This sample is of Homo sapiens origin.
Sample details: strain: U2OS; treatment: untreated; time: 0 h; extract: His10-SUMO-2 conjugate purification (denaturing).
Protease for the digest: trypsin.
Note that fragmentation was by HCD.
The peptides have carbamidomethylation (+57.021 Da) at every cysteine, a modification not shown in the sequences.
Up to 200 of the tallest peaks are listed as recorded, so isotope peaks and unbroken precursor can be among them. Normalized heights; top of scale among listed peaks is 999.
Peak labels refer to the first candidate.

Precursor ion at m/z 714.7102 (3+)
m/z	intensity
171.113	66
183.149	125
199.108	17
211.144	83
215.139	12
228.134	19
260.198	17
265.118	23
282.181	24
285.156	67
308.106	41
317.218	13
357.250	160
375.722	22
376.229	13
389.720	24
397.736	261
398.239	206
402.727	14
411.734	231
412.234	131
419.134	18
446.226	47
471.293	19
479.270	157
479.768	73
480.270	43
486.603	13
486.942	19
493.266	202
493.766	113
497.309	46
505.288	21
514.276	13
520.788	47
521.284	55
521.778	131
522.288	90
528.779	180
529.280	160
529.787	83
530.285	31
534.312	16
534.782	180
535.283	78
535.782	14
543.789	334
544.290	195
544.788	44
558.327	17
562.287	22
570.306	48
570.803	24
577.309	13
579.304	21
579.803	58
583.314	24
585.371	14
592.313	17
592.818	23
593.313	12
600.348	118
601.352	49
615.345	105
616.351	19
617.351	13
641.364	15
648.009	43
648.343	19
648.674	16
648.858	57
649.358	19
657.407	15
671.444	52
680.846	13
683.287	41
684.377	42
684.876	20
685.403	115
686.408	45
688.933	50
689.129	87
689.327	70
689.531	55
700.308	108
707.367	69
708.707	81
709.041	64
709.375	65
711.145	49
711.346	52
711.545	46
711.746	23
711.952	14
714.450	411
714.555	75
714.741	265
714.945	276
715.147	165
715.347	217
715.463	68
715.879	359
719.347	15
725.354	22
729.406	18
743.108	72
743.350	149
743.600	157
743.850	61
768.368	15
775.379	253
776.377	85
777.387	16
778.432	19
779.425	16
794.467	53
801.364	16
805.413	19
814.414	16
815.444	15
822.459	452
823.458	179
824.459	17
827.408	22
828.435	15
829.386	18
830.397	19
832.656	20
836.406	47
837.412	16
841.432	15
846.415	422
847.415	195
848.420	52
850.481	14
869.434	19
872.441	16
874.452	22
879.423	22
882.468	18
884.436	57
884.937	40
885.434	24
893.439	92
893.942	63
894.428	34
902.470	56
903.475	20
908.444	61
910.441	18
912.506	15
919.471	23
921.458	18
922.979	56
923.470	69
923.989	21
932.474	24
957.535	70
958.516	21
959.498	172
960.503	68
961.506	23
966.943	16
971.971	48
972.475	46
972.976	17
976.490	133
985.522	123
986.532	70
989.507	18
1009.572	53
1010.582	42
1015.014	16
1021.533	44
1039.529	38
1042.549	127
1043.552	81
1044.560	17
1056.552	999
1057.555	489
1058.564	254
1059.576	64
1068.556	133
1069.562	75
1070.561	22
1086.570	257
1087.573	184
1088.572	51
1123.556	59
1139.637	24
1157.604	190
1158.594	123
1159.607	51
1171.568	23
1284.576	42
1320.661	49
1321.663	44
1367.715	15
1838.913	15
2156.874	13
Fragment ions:
TP-CO internal 171.113
PL-CO internal 183.149
TP internal 199.108
PL internal 211.144
b2 228.134
y2 260.198
YT internal 265.118
PLA internal 282.181
y3 357.250
b7-H2O 2+ 402.727
b7 2+ 411.734
b7 2+ isotope 412.234
CGSN internal 419.134
y4 471.293
b8 2+ 493.266
b8 2+ isotope 493.766
y10 2+ 528.779
y10 2+ isotope 529.280
y10 2+ 2nd isotope 529.787
y10 2+ 3rd isotope 530.285
b9-H2O 2+ 534.782
b9-H2O 2+ isotope 535.283
b9-H2O 2+ 2nd isotope 535.782
b9 2+ 543.789
b9 2+ isotope 544.290
b9 2+ 2nd isotope 544.788
y5 558.327
y11 2+ 579.304
b10-H2O 2+ 583.314
b10 2+ 592.313
b10 2+ isotope 592.818
y6 615.345
y6 isotope 616.351
y6 2nd isotope 617.351
b11 2+ 648.858
b11 2+ isotope 649.358
a6 657.407
b12 2+ 684.377
b12 2+ isotope 684.876
b6 685.403
b6 isotope 686.408
p-H2O 3+ 708.707
p-H2O 3+ isotope 709.041
p-H2O 3+ 2nd isotope 709.375
y7 775.379
y7 isotope 776.377
y7 2nd isotope 777.387
a7 794.467
b7 822.459
b7 isotope 823.458
b7 2nd isotope 824.459
b15-H2O 2+ 827.408
y8-NH3 829.386
y8 846.415
y8 isotope 847.415
y8 2nd isotope 848.420
b16-H2O 2+ 884.436
b16-H2O 2+ isotope 884.937
b16-H2O 2+ 2nd isotope 885.434
b16 2+ 893.439
b16 2+ isotope 893.942
y9 959.498
y9 isotope 960.503
y9 2nd isotope 961.506
b8 985.522
b8 isotope 986.532
b18-H2O 2+ 989.507
y18 2+ 1015.014
y10-NH3 1039.529
y10 1056.552
y10 isotope 1057.555
y10 2nd isotope 1058.564
y10 3rd isotope 1059.576
b9-H2O 1068.556
b9-H2O isotope 1069.562
b9-H2O 2nd isotope 1070.561
b9 1086.570
b9 isotope 1087.573
b9 2nd isotope 1088.572
y11 1157.604
y12 1320.661
y12 isotope 1321.663
Sequence: LNVRTTHYTPLACGSNPLK
Estimated probability: 99%
Competing matches: n/a
Mods: only the fixed ones
Precursor error: +1.7 ppm
Share of listed intensity explained: 56%
Taxon: Homo sapiens
Observed mass: 2141.109 Da